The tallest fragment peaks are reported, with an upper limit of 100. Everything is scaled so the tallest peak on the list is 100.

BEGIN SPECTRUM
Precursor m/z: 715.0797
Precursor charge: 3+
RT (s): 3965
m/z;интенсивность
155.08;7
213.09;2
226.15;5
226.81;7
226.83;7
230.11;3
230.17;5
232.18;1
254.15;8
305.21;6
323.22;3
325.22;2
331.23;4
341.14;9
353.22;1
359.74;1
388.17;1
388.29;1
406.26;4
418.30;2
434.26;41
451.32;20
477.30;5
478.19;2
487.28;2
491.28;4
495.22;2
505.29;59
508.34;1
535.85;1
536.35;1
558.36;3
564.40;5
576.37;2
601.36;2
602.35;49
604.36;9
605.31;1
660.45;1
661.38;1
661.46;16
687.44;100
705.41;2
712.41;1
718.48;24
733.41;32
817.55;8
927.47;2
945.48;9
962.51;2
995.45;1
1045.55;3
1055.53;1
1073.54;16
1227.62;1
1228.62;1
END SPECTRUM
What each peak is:
* 451.32 = y(1)
* 564.40 = y(2)
* 661.46 = y(3)
* 331.23 = y(3)++
* 718.48 = y(4)
* 359.74 = y(4)++
* 817.55 = y(5)
* 535.85 = y(8)++
* 434.26 = b(1)
* 491.28 = b(2)
* 604.36 = b(3)
* 733.41 = b(4)
* 945.48 = b(6)
* 1073.54 = b(7)
* 1227.62 = b(9)
* 927.47 = b(6)-H2O
* 1055.53 = b(7)-H2O
* 406.26 = a(1)
* 576.37 = a(3)
* 705.41 = a(4)
* 1045.55 = a(7)
* 254.15 = PGV internal
* 341.14 = PDQ internal
* 353.22 = PGVV internal
* 495.22 = PDQPG internal
* 305.21 = tag ion
* 536.35 = y(8)++ 13C
* 1228.62 = b(9) 13C
Assignment: [TMTpro]-EGIEPDQPGVVGPIK[TMTpro], probability 99%
Modified residues: a TMTpro tag on the N-terminus and a TMTpro tag on K15
Precursor error: -0.4 ppm
Share of listed intensity explained: 46%
Backbone bonds with an ion: 12 of 14
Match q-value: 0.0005
Precursor neutral mass: 2142.217 Da
Residues the ladder does not order: P5-D6, P8-G9

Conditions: The digestion used trypsin. Run on Orbitrap Fusion Lumos.